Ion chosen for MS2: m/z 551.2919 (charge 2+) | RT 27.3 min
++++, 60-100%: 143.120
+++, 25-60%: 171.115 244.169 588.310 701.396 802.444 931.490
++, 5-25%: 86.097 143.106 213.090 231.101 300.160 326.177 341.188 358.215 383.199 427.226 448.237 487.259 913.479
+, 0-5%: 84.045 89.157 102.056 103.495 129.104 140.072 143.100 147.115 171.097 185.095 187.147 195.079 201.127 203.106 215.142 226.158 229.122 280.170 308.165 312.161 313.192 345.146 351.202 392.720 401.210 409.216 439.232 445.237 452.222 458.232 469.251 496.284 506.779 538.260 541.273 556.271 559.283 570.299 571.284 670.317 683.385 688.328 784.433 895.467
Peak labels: y1 at 147.115, y2 at 244.169, y3 at 358.215, y4 at 487.259, y5 at 588.310, y6 at 701.396, y6^2+ at 351.202, y7 at 802.444, y8 at 931.490, b2 at 171.115, b3 at 300.160, b4 at 401.210, y1-H2O at 129.104, y2-H2O at 226.158, y3-NH3 at 341.188, y4-H2O at 469.251, y5-H2O at 570.299, y5-NH3 at 571.284, y6-H2O at 683.385, y7-H2O at 784.433, y7-H2O^2+ at 392.720, y8-H2O at 913.479, y9-H2O^2+ at 506.779, b4-H2O at 383.199, b5-H2O at 496.284, a2 at 143.120, internal TL-CO at 187.147, internal VE-CO at 201.127, internal ET-CO at 203.106, internal ET-H2O at 213.090, internal TL at 215.142, internal VE at 229.122, internal ET at 231.101, internal TEN at 345.146, internal ETLT at 445.237, internal LTEN at 458.232, Imm-E-H2O at 84.045, Imm-L/I at 86.097, Imm-E at 102.056
Proposed peptide: AVETLTENPK
Conf.: 0.99
Close rivals: -
PTMs: none
Calculated monoisotopic mass: 1100.5714 Da
Mass error: -1.9 ppm
Matched intensity: 87%
Bond coverage: 8 of 9
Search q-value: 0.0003
Measured neutral mass: 1100.569 Da
Termini: one end was not made by the enzyme

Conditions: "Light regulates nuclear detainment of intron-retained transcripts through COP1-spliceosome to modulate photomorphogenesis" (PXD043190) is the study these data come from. Material from Arabidopsis thaliana was analysed. Experimental condition: genotype: DCS2 overexpression (YFP tag); treatment: immunoprecipitation bait DCS2 (YFP tag). Protein digestion was performed with trypsin. Which instrument and fragmentation? Orbitrap Fusion and HCD.